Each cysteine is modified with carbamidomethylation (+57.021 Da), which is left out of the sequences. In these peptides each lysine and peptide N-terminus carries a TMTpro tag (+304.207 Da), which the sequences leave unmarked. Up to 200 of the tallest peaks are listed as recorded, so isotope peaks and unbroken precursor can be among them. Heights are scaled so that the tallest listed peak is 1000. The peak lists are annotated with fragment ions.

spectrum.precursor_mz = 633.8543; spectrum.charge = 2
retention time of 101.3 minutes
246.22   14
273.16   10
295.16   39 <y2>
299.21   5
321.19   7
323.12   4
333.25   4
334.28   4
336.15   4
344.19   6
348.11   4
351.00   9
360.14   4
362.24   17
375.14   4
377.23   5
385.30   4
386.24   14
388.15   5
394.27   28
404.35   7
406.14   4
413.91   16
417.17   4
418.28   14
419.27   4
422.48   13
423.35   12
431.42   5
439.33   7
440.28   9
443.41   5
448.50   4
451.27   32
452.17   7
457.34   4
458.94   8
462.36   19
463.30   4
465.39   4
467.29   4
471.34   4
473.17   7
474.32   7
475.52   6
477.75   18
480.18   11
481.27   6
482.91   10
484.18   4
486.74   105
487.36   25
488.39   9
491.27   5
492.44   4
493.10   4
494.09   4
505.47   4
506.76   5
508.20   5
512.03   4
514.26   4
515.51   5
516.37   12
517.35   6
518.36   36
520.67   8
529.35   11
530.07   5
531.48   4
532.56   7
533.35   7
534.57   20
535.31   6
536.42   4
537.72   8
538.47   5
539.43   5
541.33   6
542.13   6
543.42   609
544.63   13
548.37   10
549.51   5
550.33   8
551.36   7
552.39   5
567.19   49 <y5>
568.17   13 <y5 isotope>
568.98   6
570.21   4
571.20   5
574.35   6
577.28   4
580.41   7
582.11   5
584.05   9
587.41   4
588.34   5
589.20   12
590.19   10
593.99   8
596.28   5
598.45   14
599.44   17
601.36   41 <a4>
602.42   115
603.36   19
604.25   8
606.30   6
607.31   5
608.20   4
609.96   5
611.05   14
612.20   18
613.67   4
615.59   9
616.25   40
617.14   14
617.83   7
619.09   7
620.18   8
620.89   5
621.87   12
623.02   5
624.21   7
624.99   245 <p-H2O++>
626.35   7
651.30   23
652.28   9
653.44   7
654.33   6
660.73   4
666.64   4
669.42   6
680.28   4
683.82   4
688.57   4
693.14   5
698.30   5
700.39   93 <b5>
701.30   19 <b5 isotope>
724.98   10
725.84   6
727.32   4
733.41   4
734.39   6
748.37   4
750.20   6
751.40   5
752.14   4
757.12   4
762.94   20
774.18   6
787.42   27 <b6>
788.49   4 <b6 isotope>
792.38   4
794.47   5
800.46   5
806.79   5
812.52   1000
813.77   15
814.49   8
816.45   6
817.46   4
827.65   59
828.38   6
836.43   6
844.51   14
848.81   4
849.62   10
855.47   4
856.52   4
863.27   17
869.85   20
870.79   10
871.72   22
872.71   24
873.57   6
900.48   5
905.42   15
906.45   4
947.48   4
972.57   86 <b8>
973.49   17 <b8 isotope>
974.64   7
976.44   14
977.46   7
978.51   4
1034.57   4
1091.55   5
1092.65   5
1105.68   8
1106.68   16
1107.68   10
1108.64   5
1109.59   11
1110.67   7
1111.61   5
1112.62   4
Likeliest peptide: GPGLASGQLY
Match probability: 0.90
Mods: only the fixed ones | Elemental formula: C51[13C]7H92N12[15N]2O17 | Intensity explained: 16% | Backbone bonds with an ion: 3 of 9 | From protein: Zinc finger protein ubi-d4 (DPF2, Q92785) | Location: 63-72 | Species: Homo sapiens | Peptide ends: one end was not made by the enzyme | Order not fixed by the main ion series: G1-A5, G7-Q8, L9-Y10

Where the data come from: The sample originates from Homo sapiens. Proteolysis: trypsin. Run on Q Exactive HF, fragmented with CID. Expect fragment mass errors of up to 0.5 m/z.